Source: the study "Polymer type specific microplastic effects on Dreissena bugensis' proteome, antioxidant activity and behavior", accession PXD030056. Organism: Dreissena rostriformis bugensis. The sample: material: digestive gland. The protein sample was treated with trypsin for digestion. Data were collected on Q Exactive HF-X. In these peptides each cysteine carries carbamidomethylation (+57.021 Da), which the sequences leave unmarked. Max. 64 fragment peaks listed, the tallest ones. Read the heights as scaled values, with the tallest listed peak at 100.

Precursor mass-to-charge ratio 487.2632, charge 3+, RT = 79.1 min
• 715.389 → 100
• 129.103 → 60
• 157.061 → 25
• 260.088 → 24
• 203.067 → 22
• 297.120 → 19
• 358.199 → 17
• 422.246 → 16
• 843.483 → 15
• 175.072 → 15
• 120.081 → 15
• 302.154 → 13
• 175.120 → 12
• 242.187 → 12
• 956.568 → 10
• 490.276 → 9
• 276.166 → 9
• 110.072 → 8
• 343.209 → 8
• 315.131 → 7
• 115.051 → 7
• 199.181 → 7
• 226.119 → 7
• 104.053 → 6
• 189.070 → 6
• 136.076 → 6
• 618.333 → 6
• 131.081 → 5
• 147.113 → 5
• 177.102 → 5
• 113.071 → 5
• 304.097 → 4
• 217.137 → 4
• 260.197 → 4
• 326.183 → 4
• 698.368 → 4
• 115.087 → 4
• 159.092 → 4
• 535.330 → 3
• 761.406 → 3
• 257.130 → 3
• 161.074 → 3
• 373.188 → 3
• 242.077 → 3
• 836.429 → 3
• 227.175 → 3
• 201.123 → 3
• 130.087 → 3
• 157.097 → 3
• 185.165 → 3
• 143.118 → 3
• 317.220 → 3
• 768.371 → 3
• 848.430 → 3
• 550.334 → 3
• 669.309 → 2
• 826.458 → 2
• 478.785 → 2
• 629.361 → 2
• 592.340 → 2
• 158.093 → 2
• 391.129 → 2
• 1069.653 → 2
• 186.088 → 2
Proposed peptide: SDGMILKPQFPAR
P(correct): 99%
PTMs: none | Molecular formula: C65H106N18O18S | Cleavages seen: 10 of 12 | Source protein: Uncharacterized protein (DPMN_150648, A0A9D4J664) | Measured neutral mass: 1458.768 Da
Annotated peaks:
175.120	y1+
343.209	y3+
490.276	y4+
618.333	y5+
715.389	y6+
358.199	y6++
843.483	y7+
422.246	y7++
956.568	y8+
478.785	y8++
1069.653	y9+
535.330	y9++
629.361	y11++
203.067	b2+
260.088	b3+
391.129	b4+
158.093	y1-NH3+
326.183	y3-NH3+
698.368	y6-NH3+
826.458	y7-NH3+
592.340	y10-NH3++
242.077	b3-H2O+
175.072	a2+
161.074	int(GM-CO)
189.070	int(GM)
199.181	int(IL-CO)
226.119	int(PQ)
227.175	int(IL)
242.187	int(LK)
302.154	int(GMI)
304.097	int(DGM)
373.188	int(PQF)
104.053	imm. M
120.081	imm. F